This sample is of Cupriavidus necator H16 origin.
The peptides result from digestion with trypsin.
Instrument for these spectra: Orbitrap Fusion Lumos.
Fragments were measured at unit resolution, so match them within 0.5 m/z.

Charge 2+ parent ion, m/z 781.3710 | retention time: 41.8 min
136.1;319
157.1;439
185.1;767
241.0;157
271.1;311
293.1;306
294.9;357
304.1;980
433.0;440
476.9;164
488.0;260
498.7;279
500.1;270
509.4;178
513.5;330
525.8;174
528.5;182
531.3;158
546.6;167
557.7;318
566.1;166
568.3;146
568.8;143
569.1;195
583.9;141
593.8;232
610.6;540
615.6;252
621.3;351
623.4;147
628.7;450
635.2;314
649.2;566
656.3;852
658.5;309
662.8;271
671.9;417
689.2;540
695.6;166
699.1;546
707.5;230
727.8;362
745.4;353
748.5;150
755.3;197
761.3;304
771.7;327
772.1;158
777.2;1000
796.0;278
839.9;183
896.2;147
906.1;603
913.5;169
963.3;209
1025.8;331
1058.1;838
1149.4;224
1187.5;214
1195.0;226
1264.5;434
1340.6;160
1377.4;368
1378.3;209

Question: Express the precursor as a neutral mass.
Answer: In daltons, 1560.727, from (m/z − 1.00728) × 2.

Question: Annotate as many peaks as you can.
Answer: 304.1 [y2], 433.0 [y3], 649.2 [y5], 777.2 [y6], 906.1 [y7], 1149.4 [y9], 1264.5 [y10], 1377.4 [y11], 689.2 [y11(2+)], 185.1 [b2], 656.3 [b6], 913.5 [b8], 157.1 [a2], 500.1 [a5], 772.1 [parent-H2O(2+)], 1378.3 [y11 iso1]

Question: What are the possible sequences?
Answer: AIIDDQEKSEEER
Conf.: 0.99

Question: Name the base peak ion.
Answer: m/z 777.2 is y6: the last 6 residues (KSEEER), charge 1+.

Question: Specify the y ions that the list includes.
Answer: y2, y3, y5, y6, y7, y9, y10 and y11.